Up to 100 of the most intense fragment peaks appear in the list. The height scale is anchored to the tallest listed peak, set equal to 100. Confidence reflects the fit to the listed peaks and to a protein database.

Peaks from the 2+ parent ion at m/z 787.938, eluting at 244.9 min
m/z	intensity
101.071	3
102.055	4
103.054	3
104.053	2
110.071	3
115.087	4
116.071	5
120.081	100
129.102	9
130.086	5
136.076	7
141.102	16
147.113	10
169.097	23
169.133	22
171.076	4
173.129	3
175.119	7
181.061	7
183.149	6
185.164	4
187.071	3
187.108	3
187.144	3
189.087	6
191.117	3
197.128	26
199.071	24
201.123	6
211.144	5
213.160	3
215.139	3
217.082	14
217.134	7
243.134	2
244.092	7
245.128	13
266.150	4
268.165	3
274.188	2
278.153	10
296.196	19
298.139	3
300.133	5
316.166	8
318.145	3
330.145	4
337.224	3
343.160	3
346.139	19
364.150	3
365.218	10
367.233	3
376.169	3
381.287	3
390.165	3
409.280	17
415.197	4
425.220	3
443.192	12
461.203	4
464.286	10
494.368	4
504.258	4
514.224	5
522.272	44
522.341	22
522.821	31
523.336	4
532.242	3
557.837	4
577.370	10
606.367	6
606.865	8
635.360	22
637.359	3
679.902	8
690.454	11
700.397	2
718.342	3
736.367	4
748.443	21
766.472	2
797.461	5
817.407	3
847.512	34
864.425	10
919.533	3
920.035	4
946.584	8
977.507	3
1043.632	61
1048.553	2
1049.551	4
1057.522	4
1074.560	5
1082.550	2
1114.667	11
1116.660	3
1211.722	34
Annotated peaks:
y1 147.113
y2 278.153
y3 425.220
y4 522.272
y5 635.360
y6 748.443
y7 847.512
y8 946.584
y9 1043.632
y10 1114.667
y10^2 557.837
y11 1211.722
y11^2 606.367
y12^2 679.902
b2 217.082
b3 364.150
b4 461.203
b5 532.242
y1-18 129.102
y1-17 130.086
b2-18 199.071
b3-18 346.139
b4-18 443.192
b5-18 514.224
a1 102.055
a2 189.087
internal PA-28 141.102
internal PA 169.097
internal PV-28 169.133
internal LP-28 183.149
internal VI-28 185.164
internal PV 197.128
internal LP 211.144
internal VI 213.160
internal FP-28 217.134
internal FP 245.128
internal PAP 266.150
internal APV 268.165
internal PVV 296.196
internal FPA 316.166
internal PAPV 365.218
internal APVV 367.233
internal PFM 376.169
internal PVVI 409.280
internal PAPVV 464.286
internal PAPVVI 577.370
immonium M 104.053
immonium F 120.081
y11^2 M+1 606.865
Assignment: ESFPAPVVILPFMK
Match confidence: 99%
Molecular formula: C77H119N15O18S
Intensity explained: 74%
Bond coverage: 12 of 13
Observed mass: 1573.861 Da

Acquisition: The sample comes from Homo sapiens. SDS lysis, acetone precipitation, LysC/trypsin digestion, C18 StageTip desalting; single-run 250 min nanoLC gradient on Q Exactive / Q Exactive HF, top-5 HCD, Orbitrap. Sample details: material: cell line; strain: DOV13. Digested with trypsin. The spectra were recorded with HCD fragmentation.